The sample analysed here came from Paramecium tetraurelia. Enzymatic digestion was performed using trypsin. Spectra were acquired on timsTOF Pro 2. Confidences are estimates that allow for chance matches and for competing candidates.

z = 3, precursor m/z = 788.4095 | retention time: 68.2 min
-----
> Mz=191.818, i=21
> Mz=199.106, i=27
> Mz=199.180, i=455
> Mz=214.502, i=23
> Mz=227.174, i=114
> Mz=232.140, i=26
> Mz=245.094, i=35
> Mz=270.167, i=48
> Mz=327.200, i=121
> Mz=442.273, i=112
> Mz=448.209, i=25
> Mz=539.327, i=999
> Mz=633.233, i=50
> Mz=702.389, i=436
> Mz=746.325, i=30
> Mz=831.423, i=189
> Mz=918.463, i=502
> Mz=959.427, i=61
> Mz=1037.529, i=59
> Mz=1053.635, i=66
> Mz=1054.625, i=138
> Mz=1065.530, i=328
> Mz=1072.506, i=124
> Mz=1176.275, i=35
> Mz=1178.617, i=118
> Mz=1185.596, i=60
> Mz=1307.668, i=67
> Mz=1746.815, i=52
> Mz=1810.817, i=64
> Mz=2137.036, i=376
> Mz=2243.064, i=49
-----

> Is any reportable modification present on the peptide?
Yes. To report: oxidation on M7 and carbamidomethylation on C8.

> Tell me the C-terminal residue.
That is arginine (R).

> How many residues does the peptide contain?
Residue count: 20.

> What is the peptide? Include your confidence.
LIPTKPM(+15.99)C(+57.02)VEIFSEYPPLGR, confident

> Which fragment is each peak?
539.33 y(5), 918.46 y(8), 199.18 a(2), 702.39 y(6), 2137.04 y(18), 1065.53 y(9), 831.42 y(7), 327.20 internal PTK, 1178.62 y(10), 227.17 b(2), 442.27 y(4), 1307.67 y(11), 1185.60 b(10), 633.23 internal PM(+15.99)C(+57.02)VE, 270.17 y(5)++, 245.09 internal PM(+15.99), 199.11 internal PT, 232.14 y(2)

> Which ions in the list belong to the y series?
y2, y4, y5, y6, y7, y8, y9, y10, y11 and y18.

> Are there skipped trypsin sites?
It has none.

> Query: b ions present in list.
b2 and b10.

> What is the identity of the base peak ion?
m/z 539.327 corresponds to y(5), i.e. the last 5 residues (PPLGR), charge 1+.